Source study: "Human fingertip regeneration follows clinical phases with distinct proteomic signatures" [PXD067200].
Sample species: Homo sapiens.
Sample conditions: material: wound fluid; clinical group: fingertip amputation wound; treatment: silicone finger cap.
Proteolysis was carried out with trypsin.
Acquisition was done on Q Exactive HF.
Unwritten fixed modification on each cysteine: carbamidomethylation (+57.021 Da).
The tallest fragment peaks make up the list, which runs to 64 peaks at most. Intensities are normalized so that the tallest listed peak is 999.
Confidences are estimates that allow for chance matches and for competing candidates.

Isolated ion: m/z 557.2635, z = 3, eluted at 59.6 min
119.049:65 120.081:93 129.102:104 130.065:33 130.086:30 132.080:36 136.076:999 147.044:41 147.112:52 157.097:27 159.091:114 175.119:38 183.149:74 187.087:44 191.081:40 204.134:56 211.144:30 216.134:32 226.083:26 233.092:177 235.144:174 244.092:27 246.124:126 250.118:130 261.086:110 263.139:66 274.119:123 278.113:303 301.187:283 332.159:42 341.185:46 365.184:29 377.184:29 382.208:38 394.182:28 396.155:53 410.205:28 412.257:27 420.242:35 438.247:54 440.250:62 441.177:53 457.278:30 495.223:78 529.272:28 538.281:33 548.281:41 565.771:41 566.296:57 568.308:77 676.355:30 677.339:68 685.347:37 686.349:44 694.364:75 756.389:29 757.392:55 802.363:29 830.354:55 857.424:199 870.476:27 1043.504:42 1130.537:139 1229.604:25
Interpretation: YNYVSWYQQHPGK
Chance of being right: 0.99
Runners-up: none in contention
Formula: C79H104N20O21; Matched intensity: 66%; Cleavage: one end was not made by the enzyme
Peak identities: {"136.076": "imm(Y)", "278.113": "b2", "301.187": "y3", "857.424": "y7", "235.144": "internal YV-CO", "1130.537": "y9", "250.118": "a2", "246.124": "internal SW-CO", "274.119": "internal SW", "159.091": "imm(W)", "261.086": "b2-NH3", "129.102": "y1-H2O", "694.364": "y6", "677.339": "y6-NH3", "263.139": "internal YV", "204.134": "y2", "438.247": "y4", "441.177": "b3", "147.112": "y1", "1043.504": "y8", "565.771": "y9^2+", "130.086": "y1-NH3", "377.184": "internal NYV", "394.182": "internal QQH", "1229.604": "y10"}